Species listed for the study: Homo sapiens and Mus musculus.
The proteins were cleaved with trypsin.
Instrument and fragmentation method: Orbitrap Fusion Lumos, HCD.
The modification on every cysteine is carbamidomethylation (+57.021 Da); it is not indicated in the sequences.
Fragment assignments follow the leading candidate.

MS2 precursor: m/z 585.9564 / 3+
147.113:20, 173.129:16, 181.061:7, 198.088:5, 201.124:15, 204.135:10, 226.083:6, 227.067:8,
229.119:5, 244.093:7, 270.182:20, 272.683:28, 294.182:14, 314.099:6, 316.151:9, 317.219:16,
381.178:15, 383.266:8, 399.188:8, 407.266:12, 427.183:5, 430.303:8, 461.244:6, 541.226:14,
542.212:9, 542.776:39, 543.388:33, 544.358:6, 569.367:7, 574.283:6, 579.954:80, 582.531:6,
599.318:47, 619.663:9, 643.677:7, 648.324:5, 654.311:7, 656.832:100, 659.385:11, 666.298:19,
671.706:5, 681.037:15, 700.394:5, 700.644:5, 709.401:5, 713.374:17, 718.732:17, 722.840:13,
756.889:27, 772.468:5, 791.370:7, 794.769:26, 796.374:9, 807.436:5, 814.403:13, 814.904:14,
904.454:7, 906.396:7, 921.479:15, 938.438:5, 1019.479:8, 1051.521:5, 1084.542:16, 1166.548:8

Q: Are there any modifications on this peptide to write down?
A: None to report.

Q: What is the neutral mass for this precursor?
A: Multiplying (m/z − 1.00728) by 3 gives a neutral mass of 1754.847 Da.

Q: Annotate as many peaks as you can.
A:
  147.113 y1+
  173.129 int(SL-CO)
  201.124 int(SL)
  204.135 y3++
  226.083 b2-H2O+
  227.067 b2-NH3+
  229.119 int(LD)
  244.093 b2+
  294.182 y2+
  314.099 b3-NH3+
  316.151 int(DSL)
  407.266 y3+
  427.183 b4-NH3+
  461.244 y7++
  541.226 b5-H2O+
  542.212 b5-NH3+
  542.776 y8++
  579.954 parent-H2O+++
  599.318 y9++
  648.324 y10-NH3++
  654.311 b6-H2O+
  656.832 y10++
  666.298 b11-H2O++
  713.374 y11++
  722.840 b12-H2O++
  756.889 y12++
  796.374 b13-H2O++
  807.436 y6+
  814.403 y13++
  814.904 y13++ isotope
  904.454 y7-NH3+
  921.479 y7+
  1084.542 y8+

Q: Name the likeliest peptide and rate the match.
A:
1) QDSLDIYNERDLFK (prob. 99%)

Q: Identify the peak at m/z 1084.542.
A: At m/z 1084.542: y8+, corresponding to the last 8 residues (YNERDLFK), charge 1+.

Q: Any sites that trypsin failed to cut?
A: n = 1; after R10.

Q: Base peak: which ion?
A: m/z 656.832 represents y10++, namely the last 10 residues (DIYNERDLFK), charge 2+.

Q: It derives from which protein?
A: Striatin-interacting protein 2 (STRIP2, Q9ULQ0, Homo sapiens), residues 352 to 365; it is shared, with other genes numbering 1.